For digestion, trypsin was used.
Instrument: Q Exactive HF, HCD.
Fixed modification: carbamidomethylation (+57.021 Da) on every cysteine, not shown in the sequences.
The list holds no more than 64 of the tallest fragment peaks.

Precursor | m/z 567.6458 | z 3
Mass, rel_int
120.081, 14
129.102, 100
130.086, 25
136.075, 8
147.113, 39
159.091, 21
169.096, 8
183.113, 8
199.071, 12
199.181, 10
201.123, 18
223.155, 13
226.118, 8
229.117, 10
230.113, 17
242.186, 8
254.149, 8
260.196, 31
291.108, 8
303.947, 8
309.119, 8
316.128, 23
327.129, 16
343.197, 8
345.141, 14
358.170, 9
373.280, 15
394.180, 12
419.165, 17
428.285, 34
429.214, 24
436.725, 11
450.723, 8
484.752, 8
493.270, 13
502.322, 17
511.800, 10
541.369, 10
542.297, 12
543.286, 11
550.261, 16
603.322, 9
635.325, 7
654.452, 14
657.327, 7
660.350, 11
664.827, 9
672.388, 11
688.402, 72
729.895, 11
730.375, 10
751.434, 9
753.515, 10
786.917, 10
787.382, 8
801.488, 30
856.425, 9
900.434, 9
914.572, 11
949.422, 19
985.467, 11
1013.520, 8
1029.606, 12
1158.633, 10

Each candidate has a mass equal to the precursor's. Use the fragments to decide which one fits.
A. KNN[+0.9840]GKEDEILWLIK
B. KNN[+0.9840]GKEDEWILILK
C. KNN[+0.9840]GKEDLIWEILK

Candidate C: KNN[+0.9840]GKEDLIWEILK. Ion types: b and y; matched: 13 for A, 13 for B and 19 for C.

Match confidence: 98%
Peak assignments: 129.102: y1-H2O+, 130.086: y1-NH3+, 147.113: y1+, 159.091: imm W, 226.118: b2-NH3+, 242.186: y2-H2O+, 260.196: y2+, 358.170: b3+, 373.280: y3+, 394.180: b7++, 429.214: int. IWE, 450.723: b8++, 502.322: y4+, 542.297: int. LIWE, 543.286: b5+, 664.827: b11++, 672.388: y11++, 688.402: y5+, 729.895: y12++, 786.917: y13++, 801.488: y6+, 900.434: b8+, 914.572: y7+, 1013.520: b9+, 1029.606: y8+, 1158.633: y9+